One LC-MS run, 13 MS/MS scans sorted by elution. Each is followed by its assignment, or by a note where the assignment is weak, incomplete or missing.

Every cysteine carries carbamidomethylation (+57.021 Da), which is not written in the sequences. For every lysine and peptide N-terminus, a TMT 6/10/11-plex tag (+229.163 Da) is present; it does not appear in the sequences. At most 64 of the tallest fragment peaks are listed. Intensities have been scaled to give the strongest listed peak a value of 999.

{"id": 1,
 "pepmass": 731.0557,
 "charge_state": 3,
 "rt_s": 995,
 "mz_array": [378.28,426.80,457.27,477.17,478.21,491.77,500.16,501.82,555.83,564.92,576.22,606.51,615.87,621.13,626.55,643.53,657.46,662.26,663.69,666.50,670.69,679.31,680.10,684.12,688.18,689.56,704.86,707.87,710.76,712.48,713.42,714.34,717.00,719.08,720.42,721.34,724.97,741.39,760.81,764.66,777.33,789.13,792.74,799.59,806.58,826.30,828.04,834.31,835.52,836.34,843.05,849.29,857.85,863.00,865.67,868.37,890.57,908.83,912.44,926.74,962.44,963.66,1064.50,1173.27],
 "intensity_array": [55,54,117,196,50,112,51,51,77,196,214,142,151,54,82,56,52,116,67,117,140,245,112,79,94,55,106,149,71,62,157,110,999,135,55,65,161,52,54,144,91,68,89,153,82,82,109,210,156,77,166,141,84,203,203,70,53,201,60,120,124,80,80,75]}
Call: GRASSHSSQTQ[Deamidated]GGGSVTK [55%]; else GRASSHSSQ[Deamidated]TQGGGSVTK [35%]
Annotated peaks for the leading candidate: 477.17 (y2), 478.21 (y2 M+1), 500.16 (b8(2+)), 576.22 (y3), 679.31 (b11(2+)), 688.18 (b5), 707.87 (b12(2+)), 720.42 (y5), 724.97 (prec-18(3+)), 764.66 (b14(2+)), 777.33 (y6), 834.31 (y7), 857.85 (b16(2+)), 908.83 (b17(2+)), 912.44 (b7), 1064.50 (y9)

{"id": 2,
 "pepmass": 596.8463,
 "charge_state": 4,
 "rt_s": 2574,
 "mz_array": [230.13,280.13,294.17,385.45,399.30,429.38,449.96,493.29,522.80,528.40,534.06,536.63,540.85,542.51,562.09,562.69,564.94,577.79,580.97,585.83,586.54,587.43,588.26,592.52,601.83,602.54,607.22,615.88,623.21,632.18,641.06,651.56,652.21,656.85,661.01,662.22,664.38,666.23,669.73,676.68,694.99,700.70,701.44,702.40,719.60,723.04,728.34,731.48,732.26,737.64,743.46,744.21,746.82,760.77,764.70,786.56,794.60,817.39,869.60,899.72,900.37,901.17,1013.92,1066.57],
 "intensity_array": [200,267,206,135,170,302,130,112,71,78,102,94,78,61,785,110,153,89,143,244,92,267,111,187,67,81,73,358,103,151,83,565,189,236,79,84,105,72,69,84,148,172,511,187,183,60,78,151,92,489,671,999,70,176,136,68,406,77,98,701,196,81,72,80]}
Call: KPLTSSSAAPQ[Deamidated]RPISTQR [80%]; else KPLTSSSAAPQRPISTQ[Deamidated]R [15%]
Annotated peaks for the leading candidate: 399.30 (b3(2+)), 429.38 (y7(2+)), 449.96 (b4(2+)), 493.29 (b5(2+)), 542.51 (y9(2+)), 562.09 (b12(3+)), 577.79 (y10(2+)), 587.43 (b1), 588.26 (b1 M+1), 592.52 (prec-18(4+)), 615.88 (b8(2+)), 651.56 (b9(2+)), 656.85 (y12(2+)), 694.99 (b16(3+)), 700.70 (y13(2+)), 701.44 (y6), 702.40 (y6 M+1), 737.64 (b17(3+)), 744.21 (y14(2+)), 764.70 (b11(2+)), 794.60 (y15(2+)), 899.72 (y17(2+))

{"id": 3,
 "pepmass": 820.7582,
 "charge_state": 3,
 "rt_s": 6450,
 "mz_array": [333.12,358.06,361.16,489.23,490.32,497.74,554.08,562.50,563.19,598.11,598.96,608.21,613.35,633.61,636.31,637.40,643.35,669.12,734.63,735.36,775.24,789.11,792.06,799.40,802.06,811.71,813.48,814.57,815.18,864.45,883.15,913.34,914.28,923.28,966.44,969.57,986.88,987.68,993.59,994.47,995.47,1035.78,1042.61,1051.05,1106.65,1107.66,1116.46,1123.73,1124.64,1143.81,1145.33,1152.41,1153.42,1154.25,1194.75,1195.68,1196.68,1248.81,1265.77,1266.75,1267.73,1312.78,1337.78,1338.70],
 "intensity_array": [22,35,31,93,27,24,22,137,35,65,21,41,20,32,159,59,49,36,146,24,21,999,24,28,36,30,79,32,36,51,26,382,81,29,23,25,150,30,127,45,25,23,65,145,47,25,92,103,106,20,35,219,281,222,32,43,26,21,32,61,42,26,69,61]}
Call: MQFPMEMAAAPGRP[Oxidation]GPP[Oxidation]GK [65%]; else MQFPMEMAAAPGRP[Oxidation]GP[Oxidation]PGK [5%]
Annotated peaks for the leading candidate: 361.16 (b1), 489.23 (b2), 490.32 (b2 M+1), 562.50 (y9(2+)), 598.11 (y10(2+)), 636.31 (b3), 637.40 (b3 M+1), 643.35 (y4), 734.63 (y13(2+)), 813.48 (y6), 814.57 (y6 M+1), 913.34 (y16(2+)), 969.57 (y7), 986.88 (y17(2+)), 993.59 (b6), 994.47 (b6 M+1), 1123.73 (y9), 1124.64 (b7), 1194.75 (y10), 1195.68 (b8), 1196.68 (b8 M+1), 1265.77 (y11), 1266.75 (b9), 1267.73 (b9 M+1), 1337.78 (b10), 1338.70 (b10 M+1)

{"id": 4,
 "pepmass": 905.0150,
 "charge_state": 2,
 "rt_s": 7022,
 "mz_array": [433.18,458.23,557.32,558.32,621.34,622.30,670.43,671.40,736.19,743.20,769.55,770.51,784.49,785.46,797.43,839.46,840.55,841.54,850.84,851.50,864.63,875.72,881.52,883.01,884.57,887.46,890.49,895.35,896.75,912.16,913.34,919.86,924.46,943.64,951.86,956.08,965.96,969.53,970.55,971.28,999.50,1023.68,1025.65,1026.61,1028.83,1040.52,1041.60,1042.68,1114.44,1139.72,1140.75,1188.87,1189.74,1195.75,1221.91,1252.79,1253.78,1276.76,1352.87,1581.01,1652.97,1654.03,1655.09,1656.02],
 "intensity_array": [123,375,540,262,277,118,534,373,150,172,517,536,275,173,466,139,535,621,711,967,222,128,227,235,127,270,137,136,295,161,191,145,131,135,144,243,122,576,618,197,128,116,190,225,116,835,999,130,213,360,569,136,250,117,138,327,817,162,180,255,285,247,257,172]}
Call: PMVLVAGQYSTGK [99%]
Elemental formula: C76[13C]8H139N17[15N]2O22S
Bonds covered: 8 of 12
Annotated peaks: 433.18 (y2), 458.23 (b2), 557.32 (b3), 558.32 (b3 M+1), 621.34 (y4), 622.30 (y4 M+1), 670.43 (b4), 769.55 (b5), 784.49 (y5), 785.46 (y5 M+1), 840.55 (b6), 969.53 (y7), 1025.65 (b8), 1040.52 (y8), 1139.72 (y9), 1252.79 (y10)

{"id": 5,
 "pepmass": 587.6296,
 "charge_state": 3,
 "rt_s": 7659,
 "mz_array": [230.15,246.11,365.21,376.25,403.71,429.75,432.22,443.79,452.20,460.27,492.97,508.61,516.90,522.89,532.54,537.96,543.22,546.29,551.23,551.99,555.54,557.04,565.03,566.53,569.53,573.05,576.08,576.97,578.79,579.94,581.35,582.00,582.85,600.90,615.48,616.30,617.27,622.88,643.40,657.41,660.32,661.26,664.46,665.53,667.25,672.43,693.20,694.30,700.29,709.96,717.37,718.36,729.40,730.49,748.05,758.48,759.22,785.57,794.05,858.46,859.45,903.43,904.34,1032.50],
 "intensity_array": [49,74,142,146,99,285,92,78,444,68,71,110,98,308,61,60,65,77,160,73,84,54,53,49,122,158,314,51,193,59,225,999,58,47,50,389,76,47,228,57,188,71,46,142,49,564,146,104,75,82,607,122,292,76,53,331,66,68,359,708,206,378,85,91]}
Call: PGTMIEWGNNWAR [99%]
Elemental formula: C76[13C]4H118N21[15N]O21S
Bonds covered: 9 of 12
Annotated peaks: 246.11 (y2), 365.21 (b5(2+)), 429.75 (b6(2+)), 432.22 (y3), 452.20 (y7(2+)), 516.90 (y8(2+)), 522.89 (b7(2+)), 546.29 (y4), 551.23 (b8(2+)), 582.00 (prec-18(3+)), 616.30 (b4), 617.27 (b4 M+1), 660.32 (y5), 661.26 (y5 M+1), 665.53 (b10(2+)), 700.29 (y6-17), 717.37 (y6), 718.36 (y6 M+1), 729.40 (b5), 730.49 (b5 M+1), 758.48 (b11(2+)), 794.05 (b12(2+)), 858.46 (b6), 859.45 (b6 M+1), 903.43 (y7), 904.34 (y7 M+1), 1032.50 (y8)

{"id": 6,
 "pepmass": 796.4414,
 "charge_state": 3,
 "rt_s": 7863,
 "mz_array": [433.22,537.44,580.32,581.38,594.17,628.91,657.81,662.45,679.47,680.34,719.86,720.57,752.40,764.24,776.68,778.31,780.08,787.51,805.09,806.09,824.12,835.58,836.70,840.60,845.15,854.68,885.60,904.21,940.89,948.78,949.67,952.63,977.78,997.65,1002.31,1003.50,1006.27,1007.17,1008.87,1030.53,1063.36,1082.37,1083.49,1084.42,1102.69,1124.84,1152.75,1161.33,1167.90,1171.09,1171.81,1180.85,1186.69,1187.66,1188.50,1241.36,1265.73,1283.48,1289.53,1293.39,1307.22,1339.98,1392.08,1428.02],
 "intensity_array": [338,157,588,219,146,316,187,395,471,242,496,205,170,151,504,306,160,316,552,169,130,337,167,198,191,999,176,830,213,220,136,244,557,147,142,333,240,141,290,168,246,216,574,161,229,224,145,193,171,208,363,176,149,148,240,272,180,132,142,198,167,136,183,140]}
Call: VQFHTCAIHDLGVVFGK selected as M+1 [99%]
Elemental formula: C104[13C]8H174N26[15N]2O27S
Bonds covered: 11 of 16
Annotated peaks: 433.22 (y2), 537.44 (b7(2+)), 580.32 (y3), 581.38 (y3 M+1), 594.17 (b8(2+)), 657.81 (y10(2+)), 662.45 (b9(2+)), 679.47 (y4), 680.34 (y4 M+1), 719.86 (b10(2+)), 776.68 (b11(2+)), 778.31 (y5), 805.09 (b12(2+)), 835.58 (y6), 836.70 (y6 M+1), 854.68 (b13(2+)), 904.21 (b14(2+)), 948.78 (y7), 949.67 (y7 M+1), 977.78 (b15(2+)), 1002.31 (b6), 1006.27 (b16(2+)), 1186.69 (b8)

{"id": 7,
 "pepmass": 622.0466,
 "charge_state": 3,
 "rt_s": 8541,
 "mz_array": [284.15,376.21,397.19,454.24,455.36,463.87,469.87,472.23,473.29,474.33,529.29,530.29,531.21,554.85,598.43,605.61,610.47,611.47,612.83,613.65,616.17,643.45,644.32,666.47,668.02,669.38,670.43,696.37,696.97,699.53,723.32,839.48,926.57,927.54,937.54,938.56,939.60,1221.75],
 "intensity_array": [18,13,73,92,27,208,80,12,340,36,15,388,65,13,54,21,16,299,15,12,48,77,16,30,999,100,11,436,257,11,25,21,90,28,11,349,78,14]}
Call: GVP[Oxidation]GLP[Oxidation]GVP[Oxidation]GLLGPK [70%]
Annotated peaks: 376.21 (y1), 463.87 (y7(2+)), 469.87 (b8(2+)), 473.29 (y2), 474.33 (y2 M+1), 530.29 (y3), 531.21 (y3 M+1), 598.43 (y10(2+)), 611.47 (b11(2+)), 616.17 (prec-18(3+)), 643.45 (y4), 644.32 (y4 M+1), 668.02 (b12(2+)), 669.38 (b5), 670.43 (b5 M+1), 696.37 (b13(2+)), 839.48 (b7), 926.57 (y7), 927.54 (y7 M+1), 938.56 (b8), 939.60 (b8 M+1), 1221.75 (b11)

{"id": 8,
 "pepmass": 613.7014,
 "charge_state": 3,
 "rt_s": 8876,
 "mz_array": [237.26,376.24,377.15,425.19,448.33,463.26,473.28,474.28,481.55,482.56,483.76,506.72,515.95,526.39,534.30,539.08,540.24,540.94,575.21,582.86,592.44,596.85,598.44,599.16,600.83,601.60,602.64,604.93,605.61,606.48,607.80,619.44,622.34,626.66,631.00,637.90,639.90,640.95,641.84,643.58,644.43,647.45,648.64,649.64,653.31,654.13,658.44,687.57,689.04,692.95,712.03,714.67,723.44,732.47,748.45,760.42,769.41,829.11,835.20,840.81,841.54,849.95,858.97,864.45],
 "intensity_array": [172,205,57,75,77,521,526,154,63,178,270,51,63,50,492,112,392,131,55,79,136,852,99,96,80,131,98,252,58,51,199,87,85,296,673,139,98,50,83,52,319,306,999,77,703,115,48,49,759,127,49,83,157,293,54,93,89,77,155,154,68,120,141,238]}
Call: N[Deamidated]GLWGHALLLASK [90%]
Elemental formula: C80[13C]8H141N19[15N]2O21
Bonds covered: 7 of 12
Annotated peaks: 376.24 (y1), 377.15 (y1 M+1), 448.33 (b6(2+)), 463.26 (y2), 473.28 (y7(2+)), 483.76 (b7(2+)), 534.30 (y3), 540.24 (b8(2+)), 596.85 (b9(2+)), 607.80 (prec-18(3+)), 644.43 (b10-18(2+)), 647.45 (y4), 653.31 (b10(2+)), 689.04 (b11(2+)), 723.44 (b12-18(2+)), 732.47 (b12(2+)), 760.42 (y5)

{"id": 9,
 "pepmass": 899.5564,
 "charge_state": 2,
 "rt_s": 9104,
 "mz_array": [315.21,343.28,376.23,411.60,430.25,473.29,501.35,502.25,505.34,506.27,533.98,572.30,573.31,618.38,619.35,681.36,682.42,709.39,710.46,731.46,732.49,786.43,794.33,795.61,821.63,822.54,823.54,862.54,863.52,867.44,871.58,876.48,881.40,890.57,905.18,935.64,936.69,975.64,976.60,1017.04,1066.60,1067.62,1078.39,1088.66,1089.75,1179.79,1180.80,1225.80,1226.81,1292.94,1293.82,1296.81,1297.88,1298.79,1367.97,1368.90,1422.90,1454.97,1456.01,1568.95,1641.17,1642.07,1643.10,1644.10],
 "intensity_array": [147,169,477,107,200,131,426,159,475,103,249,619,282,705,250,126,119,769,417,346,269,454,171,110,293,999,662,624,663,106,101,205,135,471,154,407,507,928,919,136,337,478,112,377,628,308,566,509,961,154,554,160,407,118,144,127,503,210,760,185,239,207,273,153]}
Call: ISAAHIIMIIEK selected as M+1 [99%]
Elemental formula: C77[13C]8H147N17[15N]2O20S
Bonds covered: 11 of 11
Annotated peaks: 315.21 (a1), 343.28 (b1), 376.23 (y1), 430.25 (b2), 473.29 (a3), 501.35 (b3), 502.25 (b3 M+1), 505.34 (y2), 506.27 (y2 M+1), 533.98 (b8(2+)), 572.30 (b4), 573.31 (b4 M+1), 618.38 (y3), 619.35 (y3 M+1), 681.36 (a5), 709.39 (b5), 710.46 (b5 M+1), 731.46 (y4), 822.54 (b6), 823.54 (b6 M+1), 862.54 (y5), 935.64 (b7), 975.64 (y6), 1066.60 (b8), 1088.66 (y7), 1179.79 (b9), 1225.80 (y8), 1292.94 (b10), 1296.81 (y9), 1367.97 (y10), 1368.90 (y10 M+1), 1454.97 (y11)

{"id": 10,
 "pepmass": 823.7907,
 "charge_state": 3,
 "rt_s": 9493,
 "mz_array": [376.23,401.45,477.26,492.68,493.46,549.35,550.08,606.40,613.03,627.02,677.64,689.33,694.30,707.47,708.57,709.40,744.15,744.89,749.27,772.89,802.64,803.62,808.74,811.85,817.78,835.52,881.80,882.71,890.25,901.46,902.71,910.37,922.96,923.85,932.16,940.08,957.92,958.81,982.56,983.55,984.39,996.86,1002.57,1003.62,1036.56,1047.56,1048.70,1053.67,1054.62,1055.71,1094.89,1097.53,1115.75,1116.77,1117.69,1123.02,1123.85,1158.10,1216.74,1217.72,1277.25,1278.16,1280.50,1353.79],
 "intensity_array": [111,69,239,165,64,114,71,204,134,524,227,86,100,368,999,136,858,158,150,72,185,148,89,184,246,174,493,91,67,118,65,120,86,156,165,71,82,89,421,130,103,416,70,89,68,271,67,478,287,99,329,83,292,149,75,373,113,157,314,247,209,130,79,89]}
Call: QSPFLVTLHYAFQTETK selected as M+1 [99%]
Elemental formula: C110[13C]8H180N24[15N]2O31
Bonds covered: 12 of 16
Annotated peaks: 376.23 (y1), 477.26 (y2), 549.35 (b8-18(2+)), 606.40 (y3), 627.02 (b9(2+)), 677.64 (y9(2+)), 707.47 (y4), 708.57 (b10(2+)), 744.15 (b11(2+)), 802.64 (b5), 808.74 (b12-18(2+)), 835.52 (y5), 881.80 (b13(2+)), 901.46 (b6), 932.16 (b14(2+)), 982.56 (y6), 983.55 (y6 M+1), 996.86 (b15(2+)), 1002.57 (b7), 1003.62 (y15-18(2+)), 1036.56 (y7-17), 1053.67 (y7), 1054.62 (y7 M+1), 1115.75 (b8), 1116.77 (b8 M+1), 1216.74 (y8), 1217.72 (y8 M+1), 1353.79 (y9)

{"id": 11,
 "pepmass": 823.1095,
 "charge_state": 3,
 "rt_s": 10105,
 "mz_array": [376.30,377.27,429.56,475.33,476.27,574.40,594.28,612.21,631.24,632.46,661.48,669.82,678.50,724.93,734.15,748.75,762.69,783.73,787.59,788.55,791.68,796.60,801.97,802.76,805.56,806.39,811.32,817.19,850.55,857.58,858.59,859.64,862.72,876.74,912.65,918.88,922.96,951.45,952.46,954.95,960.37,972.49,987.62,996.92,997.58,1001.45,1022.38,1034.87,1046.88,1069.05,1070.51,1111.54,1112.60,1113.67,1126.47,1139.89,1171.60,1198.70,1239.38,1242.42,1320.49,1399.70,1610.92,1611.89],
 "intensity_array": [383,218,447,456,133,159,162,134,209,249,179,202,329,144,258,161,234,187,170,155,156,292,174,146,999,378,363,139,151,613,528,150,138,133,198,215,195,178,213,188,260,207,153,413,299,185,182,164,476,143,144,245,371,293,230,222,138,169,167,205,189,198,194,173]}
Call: LCFSLTCPLGSGSPEGVVK selected as M+1 [99%]
Elemental formula: C103[13C]8H182N24[15N]2O32S2
Bonds covered: 10 of 18
Annotated peaks: 376.30 (y1), 429.56 (y6(2+)), 475.33 (y2), 476.27 (y2 M+1), 574.40 (y3), 631.24 (y4), 661.48 (b9(2+)), 678.50 (y12(2+)), 796.60 (b13-18(2+)), 805.56 (b13(2+)), 850.55 (b5), 857.58 (y6), 918.88 (b15(2+)), 951.45 (b6), 987.62 (b17-18(2+)), 996.92 (b17(2+)), 1001.45 (y8), 1111.54 (b7)

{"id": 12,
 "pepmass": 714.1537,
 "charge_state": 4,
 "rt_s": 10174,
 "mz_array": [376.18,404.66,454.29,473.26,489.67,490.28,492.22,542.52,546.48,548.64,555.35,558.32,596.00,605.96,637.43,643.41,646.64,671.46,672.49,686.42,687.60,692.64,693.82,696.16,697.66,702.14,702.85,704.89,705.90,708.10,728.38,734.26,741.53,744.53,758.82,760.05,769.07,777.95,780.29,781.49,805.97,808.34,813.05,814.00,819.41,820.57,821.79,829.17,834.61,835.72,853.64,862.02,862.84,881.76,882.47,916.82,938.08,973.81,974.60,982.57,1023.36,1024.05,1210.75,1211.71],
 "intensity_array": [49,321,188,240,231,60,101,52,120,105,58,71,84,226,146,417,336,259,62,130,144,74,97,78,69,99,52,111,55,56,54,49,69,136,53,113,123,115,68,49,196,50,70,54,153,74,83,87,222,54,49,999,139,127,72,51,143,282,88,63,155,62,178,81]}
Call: AEQLHVALVTLTHPSGEVWGPLIR selected as M+1 [99%]
Elemental formula: C128[13C]4H211N34[15N]O35
Bonds covered: 11 of 23
Annotated peaks: 404.66 (b5(2+)), 454.29 (b6(2+)), 546.48 (b8(2+)), 555.35 (y5), 558.32 (b3), 596.00 (b9(2+)), 605.96 (y11(2+)), 643.41 (a4 or y18-18(3+)), 646.64 (b10(2+)), 671.46 (b4), 672.49 (b4 M+1), 704.89 (b18(3+)), 741.53 (y6), 744.53 (b12-18(2+)), 808.34 (b5), 821.79 (b13(2+)), 881.76 (y16(2+)), 938.08 (y17(2+)), 973.81 (y18(2+)), 1023.36 (y19(2+)), 1210.75 (y11), 1211.71 (y11 M+1)

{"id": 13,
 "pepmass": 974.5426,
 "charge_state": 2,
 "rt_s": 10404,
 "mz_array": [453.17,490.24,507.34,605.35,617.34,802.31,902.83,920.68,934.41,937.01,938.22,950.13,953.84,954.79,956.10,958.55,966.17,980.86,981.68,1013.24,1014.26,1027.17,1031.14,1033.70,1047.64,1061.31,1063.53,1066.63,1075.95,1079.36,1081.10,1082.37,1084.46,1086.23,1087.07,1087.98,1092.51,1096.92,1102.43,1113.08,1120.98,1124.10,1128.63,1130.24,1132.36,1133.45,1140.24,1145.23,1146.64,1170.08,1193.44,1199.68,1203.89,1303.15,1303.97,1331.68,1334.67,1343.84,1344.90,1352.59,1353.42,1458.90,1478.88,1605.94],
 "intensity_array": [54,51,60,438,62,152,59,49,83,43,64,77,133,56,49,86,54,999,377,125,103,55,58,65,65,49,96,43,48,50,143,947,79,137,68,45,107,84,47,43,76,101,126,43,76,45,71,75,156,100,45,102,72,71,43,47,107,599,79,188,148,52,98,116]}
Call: LFDGSANLVGQFPVVR [99%]
Elemental formula: C87[13C]4H143N22[15N]O24
Bonds covered: 10 of 15
Annotated peaks: 490.24 (b2), 605.35 (b3), 617.34 (y5), 802.31 (y7 or b6-18), 934.41 (b7), 1047.64 (b8), 1128.63 (y10), 1146.64 (b9), 1199.68 (y11), 1331.68 (b11), 1343.84 (y13), 1344.90 (y13 M+1), 1458.90 (y14), 1478.88 (b12), 1605.94 (y15)

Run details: The sample was sourced from Homo sapiens. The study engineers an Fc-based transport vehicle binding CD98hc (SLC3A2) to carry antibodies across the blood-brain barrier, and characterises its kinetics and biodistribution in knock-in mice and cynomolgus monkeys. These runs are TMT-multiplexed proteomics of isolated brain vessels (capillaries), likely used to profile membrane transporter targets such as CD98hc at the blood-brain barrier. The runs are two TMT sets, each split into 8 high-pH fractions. Enzyme used for proteolysis: trypsin. Instrument used: Orbitrap Fusion. Fragmentation used: CID. The fragment scans are low resolution (about ±0.5 m/z).